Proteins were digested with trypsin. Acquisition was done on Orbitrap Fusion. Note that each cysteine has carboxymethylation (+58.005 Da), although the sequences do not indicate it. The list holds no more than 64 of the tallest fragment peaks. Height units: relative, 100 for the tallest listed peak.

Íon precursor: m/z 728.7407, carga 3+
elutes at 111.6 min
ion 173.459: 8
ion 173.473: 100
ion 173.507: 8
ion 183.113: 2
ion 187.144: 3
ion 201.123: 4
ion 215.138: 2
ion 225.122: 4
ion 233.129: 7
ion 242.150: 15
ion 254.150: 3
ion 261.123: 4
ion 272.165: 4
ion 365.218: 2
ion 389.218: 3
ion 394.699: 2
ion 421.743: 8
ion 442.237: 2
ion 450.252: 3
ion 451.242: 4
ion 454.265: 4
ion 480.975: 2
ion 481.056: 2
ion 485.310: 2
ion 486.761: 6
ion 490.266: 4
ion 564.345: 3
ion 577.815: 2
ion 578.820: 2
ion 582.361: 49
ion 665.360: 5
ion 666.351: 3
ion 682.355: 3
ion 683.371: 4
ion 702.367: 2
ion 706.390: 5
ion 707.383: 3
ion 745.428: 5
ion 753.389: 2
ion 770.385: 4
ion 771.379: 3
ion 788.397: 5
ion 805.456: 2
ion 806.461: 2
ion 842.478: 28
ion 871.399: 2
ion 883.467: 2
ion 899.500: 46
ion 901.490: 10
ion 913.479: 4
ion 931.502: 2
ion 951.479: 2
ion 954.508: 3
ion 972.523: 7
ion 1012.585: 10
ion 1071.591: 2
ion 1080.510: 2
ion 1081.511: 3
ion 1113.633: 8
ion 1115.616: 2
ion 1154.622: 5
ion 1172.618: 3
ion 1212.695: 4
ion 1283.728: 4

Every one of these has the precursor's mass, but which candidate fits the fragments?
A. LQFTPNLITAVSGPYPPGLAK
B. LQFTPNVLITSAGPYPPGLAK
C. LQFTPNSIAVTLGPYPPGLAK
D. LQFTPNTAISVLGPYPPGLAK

C = LQFTPNSIAVTLGPYPPGLAK.

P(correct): 99%
Annotated peaks: 485.310 (y5), 582.361 (y6), 745.428 (y7), 842.478 (y8), 421.743 (y8++), 899.500 (y9), 450.252 (y9++), 1012.585 (y10), 1113.633 (y11), 1212.695 (y12), 1283.728 (y13), 242.150 (b2), 389.218 (b3), 490.266 (b4), 788.397 (b7), 901.490 (b8), 972.523 (b9), 1071.591 (b10), 1172.618 (b11), 201.123 (y2-NH3), 225.122 (b2-NH3), 770.385 (b7-H2O), 771.379 (b7-NH3), 883.467 (b8-H2O), 954.508 (b9-H2O), 1154.622 (b11-H2O), 187.144 (int TL-CO), 215.138 (int TL), 233.129 (int PY-CO), 261.123 (int PY), 365.218 (int PPGL)